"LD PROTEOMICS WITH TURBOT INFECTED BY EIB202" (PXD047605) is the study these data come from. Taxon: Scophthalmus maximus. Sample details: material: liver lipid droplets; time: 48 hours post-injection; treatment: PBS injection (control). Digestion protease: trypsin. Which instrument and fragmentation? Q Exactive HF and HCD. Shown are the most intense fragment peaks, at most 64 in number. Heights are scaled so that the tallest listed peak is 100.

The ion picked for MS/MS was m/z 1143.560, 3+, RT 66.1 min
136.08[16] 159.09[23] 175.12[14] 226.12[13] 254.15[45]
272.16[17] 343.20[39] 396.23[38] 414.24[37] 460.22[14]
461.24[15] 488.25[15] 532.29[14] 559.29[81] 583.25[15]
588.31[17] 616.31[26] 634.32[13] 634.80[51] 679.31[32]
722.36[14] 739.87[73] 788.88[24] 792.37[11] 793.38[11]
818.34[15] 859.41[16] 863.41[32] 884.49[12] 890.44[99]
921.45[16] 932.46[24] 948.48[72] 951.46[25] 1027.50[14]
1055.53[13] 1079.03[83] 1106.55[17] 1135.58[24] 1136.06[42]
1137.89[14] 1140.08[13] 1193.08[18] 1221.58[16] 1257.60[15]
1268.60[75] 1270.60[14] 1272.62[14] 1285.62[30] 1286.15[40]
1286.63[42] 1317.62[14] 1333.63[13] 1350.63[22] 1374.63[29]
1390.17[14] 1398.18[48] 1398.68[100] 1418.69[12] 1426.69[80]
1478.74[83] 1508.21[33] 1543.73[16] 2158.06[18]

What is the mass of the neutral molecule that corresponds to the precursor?
The m/z less the proton mass (1.00728), all multiplied by 3, is 3427.658 Da.

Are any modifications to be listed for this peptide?
No, nothing to report.

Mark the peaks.
immonium Y = 136.08; y1 = 175.12; internal PQ = 226.12; b3-H2O = 254.15; b3 = 272.16; b4 = 343.20; b5-H2O = 396.23; b5 = 414.24; y5 = 559.29; b7-H2O = 616.31; b7 = 634.32; y12^2 = 634.80; internal PAFTFD = 679.31; y6 = 722.36; y14^2 = 739.87; y15-NH3^2 = 788.88; y7 = 793.38; y8 = 890.44; y17^2 = 921.45; y9 = 1027.50; y20^2 = 1079.03; y21^2 = 1135.58; prec-NH3^3 = 1137.89; y22^2 = 1193.08; y12 = 1268.60; b13 = 1272.62; y24^2 = 1285.62; y26^2 = 1398.18; y26^2 13C = 1398.68; y27^2 = 1426.69; y14 = 1478.74; y28^2 = 1508.21; y29^2 = 1543.73

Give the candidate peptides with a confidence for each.
ATVAAYGPQGQDLPAFTFDPLPSGHPAYPEASR
Estimated confidence: almost certain
Also possible: none

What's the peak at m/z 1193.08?
The ion y22^2 gives the peak at m/z 1193.08; it corresponds to the last 22 residues (DLPAFTFDPLPSGHPAYPEASR), charge 2+.

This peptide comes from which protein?
Tensin-2 (F2P81_011967, A0A6A4SVD9), residues 1025 to 1057; the same sequence is also encoded elsewhere (other genes: 1).

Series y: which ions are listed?
y1, y5, y6, y7, y8, y9, y12, y14, y17, y20, y21, y22, y24, y26, y27, y28 and y29.

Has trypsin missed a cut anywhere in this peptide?
It has none.